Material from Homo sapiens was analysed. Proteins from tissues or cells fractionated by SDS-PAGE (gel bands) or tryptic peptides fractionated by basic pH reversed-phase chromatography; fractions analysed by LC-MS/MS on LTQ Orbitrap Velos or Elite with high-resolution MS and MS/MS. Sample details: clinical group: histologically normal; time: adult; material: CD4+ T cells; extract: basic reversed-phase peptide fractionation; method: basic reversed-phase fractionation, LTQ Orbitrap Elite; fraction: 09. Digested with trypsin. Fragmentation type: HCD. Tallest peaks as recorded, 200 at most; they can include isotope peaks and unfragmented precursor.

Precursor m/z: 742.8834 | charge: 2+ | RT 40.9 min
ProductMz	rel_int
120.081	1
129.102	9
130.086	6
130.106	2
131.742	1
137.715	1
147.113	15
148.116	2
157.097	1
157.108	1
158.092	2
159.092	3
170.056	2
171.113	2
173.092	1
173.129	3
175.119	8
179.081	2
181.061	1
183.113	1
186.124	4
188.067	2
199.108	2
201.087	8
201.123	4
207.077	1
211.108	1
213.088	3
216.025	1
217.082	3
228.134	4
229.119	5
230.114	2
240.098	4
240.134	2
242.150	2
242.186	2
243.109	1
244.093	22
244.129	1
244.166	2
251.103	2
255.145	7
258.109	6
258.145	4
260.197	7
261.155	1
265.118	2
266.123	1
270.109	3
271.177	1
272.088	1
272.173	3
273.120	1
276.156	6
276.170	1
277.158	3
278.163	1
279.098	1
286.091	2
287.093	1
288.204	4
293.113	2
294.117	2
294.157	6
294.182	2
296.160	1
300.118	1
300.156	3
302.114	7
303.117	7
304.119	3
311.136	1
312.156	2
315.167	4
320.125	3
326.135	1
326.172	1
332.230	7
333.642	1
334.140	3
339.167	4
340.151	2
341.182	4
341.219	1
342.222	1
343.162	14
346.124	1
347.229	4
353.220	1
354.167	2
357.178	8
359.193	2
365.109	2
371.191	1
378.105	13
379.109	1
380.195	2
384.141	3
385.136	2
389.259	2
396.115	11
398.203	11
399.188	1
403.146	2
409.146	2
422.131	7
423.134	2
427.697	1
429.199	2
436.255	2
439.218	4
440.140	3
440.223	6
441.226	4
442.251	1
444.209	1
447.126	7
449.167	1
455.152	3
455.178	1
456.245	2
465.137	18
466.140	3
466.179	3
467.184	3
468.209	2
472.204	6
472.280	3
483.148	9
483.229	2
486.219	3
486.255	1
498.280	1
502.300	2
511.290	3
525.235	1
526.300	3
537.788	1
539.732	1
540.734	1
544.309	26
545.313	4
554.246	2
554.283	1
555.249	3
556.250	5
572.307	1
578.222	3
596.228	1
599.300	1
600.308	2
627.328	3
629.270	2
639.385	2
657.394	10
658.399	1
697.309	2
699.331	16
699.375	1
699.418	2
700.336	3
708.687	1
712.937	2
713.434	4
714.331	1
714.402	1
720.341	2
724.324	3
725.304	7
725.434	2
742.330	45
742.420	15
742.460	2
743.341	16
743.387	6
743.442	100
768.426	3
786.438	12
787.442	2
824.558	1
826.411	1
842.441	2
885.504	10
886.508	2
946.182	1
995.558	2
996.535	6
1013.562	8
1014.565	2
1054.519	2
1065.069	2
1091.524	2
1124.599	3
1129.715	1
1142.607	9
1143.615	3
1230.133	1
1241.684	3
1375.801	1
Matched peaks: 129.102 y1-H2O, 130.086 y1-NH3, 130.106 y1-H2O isotope, 147.113 y1, 148.116 y1 isotope, 244.093 b2, 270.109 PDG internal, 315.167 a3, 326.172 LPD internal, 332.230 y3, 339.167 VEQ-H2O internal, 343.162 b3, 357.178 VEQ internal, 398.203 PDGK internal, 444.209 a4, 456.245 VEQV internal, 472.204 b4, 486.219 EVEQ internal, 498.280 y9-H2O++, 526.300 y5-H2O, 544.309 y5, 545.313 y5 isotope, 639.385 y6-H2O, 657.394 y6, 658.399 y6 isotope, 699.331 b6, 700.336 b6 isotope, 768.426 y7-H2O, 786.438 y7, 787.442 y7 isotope, 885.504 y8, 886.508 y8 isotope, 995.558 y9-H2O, 996.535 y9-NH3, 1013.562 y9, 1014.565 y9 isotope, 1124.599 y10-H2O, 1142.607 y10, 1143.615 y10 isotope, 1241.684 y11
Candidates, best first:
1. [Carbamyl]-AEVEQVELPDGKK, probability 0.99
Calculated mass: 1483.7518 Da
Error: +0.3 ppm
Share of listed intensity explained: 30%
Taxon: Homo sapiens
Precursor neutral mass: 1483.752 Da
Order not fixed by the main ion series: A1-E2, P9-D10, G11-K12